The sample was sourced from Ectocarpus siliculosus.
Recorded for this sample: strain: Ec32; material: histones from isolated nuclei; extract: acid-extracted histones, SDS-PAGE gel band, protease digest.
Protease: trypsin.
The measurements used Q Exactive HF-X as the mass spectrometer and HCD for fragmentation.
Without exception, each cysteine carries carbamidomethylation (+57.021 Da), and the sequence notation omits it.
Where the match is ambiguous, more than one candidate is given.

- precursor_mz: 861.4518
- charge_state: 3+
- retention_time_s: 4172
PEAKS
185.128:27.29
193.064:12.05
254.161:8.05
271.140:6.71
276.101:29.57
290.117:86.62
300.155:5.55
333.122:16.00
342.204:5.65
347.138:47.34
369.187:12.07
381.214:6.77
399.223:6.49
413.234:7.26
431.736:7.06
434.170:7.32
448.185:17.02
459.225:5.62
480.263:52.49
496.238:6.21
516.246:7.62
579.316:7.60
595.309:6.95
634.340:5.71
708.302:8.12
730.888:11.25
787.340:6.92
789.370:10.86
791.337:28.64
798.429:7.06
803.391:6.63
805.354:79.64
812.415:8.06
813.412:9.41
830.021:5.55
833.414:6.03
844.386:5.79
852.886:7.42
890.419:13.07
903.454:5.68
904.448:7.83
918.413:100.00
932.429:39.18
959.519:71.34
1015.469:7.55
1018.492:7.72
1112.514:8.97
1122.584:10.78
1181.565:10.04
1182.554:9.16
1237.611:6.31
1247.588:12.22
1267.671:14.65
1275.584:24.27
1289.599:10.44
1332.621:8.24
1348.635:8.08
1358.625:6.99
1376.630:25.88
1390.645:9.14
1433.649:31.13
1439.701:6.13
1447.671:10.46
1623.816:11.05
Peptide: IALDVKDKLEGYDYPPAVVDAYK - fairly high, 90%
Molecular formula: C120H184N26O37 | Precursor error: +0.8 ppm | Share of listed intensity explained: 23% | Bond coverage: 8 of 22 | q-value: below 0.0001 | Taxon: Ectocarpus siliculosus | Observed mass: 2581.334 Da | Stretches of unproven order: I1-A2, L3-Y12, P16-V18, A21-K23
Peak labels: y9 959.52 | y9++ 480.26 | b2 185.13 | b13++ 730.89 | b14 1623.82 | y10 1122.58 | b14++ 812.42 | internal PPAVVD 579.32 | y8++ 431.74 | y5 595.31 | y3 381.21 | internal ALDV 399.22 | y11 1237.61 | y4 496.24 | internal ALD 300.16